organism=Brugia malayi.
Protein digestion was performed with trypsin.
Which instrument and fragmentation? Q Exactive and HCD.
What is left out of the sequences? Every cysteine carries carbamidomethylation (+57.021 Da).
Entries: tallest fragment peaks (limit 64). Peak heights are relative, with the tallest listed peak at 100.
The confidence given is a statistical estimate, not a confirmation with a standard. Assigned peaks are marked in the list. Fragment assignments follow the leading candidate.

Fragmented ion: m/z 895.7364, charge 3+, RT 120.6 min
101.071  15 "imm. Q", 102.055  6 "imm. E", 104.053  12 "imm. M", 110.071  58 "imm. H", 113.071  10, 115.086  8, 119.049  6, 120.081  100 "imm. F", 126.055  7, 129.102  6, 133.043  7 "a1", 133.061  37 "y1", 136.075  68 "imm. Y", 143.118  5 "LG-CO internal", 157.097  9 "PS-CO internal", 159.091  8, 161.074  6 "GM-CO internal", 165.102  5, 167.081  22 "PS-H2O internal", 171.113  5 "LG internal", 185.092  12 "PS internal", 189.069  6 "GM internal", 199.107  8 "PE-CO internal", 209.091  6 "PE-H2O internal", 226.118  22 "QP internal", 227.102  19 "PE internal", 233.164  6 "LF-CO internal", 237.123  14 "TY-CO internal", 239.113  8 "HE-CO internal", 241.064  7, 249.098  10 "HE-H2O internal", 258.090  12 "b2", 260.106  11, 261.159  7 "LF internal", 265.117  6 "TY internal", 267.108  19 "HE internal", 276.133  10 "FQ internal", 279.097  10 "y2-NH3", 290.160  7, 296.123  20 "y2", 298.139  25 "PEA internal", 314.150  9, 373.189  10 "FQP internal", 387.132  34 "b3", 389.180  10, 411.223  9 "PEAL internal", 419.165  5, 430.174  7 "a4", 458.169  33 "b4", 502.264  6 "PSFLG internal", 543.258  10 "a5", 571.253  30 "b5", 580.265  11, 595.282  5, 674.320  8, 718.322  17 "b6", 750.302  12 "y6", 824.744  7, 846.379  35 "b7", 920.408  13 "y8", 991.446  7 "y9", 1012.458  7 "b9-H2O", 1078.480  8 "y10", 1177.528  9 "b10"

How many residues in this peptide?
Residues: 24.

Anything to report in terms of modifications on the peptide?
No, there is none to report.

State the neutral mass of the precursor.
Using (m/z − 1.00728) × 3, the mass is 2684.187 Da.

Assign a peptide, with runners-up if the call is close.
CPEALFQPSFLGMESAGIHESTYN (confidence 0.99)

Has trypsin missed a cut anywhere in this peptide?
Missed sites: 0.

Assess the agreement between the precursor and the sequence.
Against the calculated m/z of 895.7368, the error is -0.5 ppm.